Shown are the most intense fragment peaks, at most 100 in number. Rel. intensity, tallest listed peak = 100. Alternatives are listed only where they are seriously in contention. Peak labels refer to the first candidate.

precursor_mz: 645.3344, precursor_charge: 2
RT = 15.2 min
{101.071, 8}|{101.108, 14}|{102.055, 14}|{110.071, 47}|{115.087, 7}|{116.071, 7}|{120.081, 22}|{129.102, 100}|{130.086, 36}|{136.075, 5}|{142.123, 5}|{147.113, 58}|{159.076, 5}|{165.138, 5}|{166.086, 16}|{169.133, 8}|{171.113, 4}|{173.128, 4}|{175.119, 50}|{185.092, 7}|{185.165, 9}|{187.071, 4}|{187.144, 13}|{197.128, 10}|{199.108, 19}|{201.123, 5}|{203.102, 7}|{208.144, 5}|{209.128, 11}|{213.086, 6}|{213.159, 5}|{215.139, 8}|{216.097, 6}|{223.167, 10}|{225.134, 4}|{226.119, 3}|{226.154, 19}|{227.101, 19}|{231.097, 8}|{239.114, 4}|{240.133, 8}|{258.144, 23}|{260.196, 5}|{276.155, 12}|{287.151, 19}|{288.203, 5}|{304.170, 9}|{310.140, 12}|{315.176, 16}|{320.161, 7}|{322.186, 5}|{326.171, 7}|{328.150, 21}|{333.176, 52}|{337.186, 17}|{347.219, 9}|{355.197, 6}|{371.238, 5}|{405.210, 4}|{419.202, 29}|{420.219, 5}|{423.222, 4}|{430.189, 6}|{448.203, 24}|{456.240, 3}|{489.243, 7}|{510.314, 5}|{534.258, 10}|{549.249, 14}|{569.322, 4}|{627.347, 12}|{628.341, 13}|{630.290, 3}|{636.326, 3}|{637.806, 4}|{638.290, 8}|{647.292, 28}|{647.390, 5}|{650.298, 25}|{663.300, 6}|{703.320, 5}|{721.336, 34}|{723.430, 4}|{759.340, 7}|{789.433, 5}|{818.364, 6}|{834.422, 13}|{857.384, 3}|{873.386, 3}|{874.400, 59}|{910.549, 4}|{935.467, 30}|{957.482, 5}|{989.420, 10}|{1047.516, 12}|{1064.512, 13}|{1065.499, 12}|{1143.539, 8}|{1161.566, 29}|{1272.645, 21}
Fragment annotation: y1-H2O (129.102), y1 (147.113), y3 (333.176), y1-NH3 (130.086), y7 (721.336), y9 (935.467), y11 (1161.566), y6 (650.298), y4 (448.203), y2-H2O (258.144), internal-PET (328.150), b2 (226.154), b3-H2O (337.186), imm E (102.055), a1 (101.108), y5 (549.249), y8 (834.422), y10 (1064.512), y2 (276.155), internal-PET-H2O (310.140), b2-NH3 (209.128), b11 (1143.539), b3 (355.197), y4-H2O (430.189), b9 (957.482), y7-H2O (703.320), b2-H2O (208.144), b5 (569.322), precursor-H2O++ (636.326), b4 (456.240)
Sequence: KPETIATTN[+0.9840]GEK - 0.99
Mods: deamidation on N9
Monoisotopic mass: 1288.6511 Da
Error: +2.5 ppm
Share of listed intensity explained: 46%
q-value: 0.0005
Order not fixed by the main ion series: none

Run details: Sampled organism(s): Schistosoma mansoni. Sample conditions: material: male head; time: adult, 45 days after mouse infection; sex: male. The protease here was trypsin.